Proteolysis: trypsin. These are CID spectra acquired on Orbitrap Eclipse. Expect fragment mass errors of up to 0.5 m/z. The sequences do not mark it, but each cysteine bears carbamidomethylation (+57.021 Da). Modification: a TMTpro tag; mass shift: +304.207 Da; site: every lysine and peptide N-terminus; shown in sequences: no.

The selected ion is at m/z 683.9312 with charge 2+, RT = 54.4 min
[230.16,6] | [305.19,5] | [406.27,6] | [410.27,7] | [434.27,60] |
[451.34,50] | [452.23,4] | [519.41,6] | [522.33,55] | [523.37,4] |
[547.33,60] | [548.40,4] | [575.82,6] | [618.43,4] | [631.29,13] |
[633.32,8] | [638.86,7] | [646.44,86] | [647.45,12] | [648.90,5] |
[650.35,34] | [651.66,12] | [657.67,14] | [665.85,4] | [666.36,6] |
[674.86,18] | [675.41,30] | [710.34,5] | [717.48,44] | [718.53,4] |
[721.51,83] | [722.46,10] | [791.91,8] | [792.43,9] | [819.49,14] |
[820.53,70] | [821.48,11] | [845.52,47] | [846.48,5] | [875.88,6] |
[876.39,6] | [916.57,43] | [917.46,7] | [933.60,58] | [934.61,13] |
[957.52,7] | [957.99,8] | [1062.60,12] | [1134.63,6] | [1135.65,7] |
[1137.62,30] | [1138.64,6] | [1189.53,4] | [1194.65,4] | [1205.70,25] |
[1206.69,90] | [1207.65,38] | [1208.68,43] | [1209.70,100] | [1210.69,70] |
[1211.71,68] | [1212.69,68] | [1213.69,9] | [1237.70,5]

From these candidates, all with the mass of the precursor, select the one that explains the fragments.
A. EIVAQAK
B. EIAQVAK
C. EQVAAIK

Answer: A
Matched fragment ions of the b and y series: 13 for A, 10 for B and 4 for C.

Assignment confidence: 0.99
Matched peaks: 406.27: a1, 434.27: b1, 451.34: y1, 452.23: y1+i, 519.41: a2, 522.33: y2, 523.37: y2+i, 547.33: b2, 548.40: b2+i, 618.43: a3, 633.32: y3-17, 646.44: b3, 647.45: b3+i, 650.35: y3, 675.41: precursor-18^2, 717.48: b4, 718.53: b4+i, 721.51: y4, 722.46: y4+i, 820.53: y5, 821.48: y5+i, 845.52: b5, 846.48: b5+i, 916.57: b6, 917.46: b6+i, 933.60: y6, 934.61: y6+i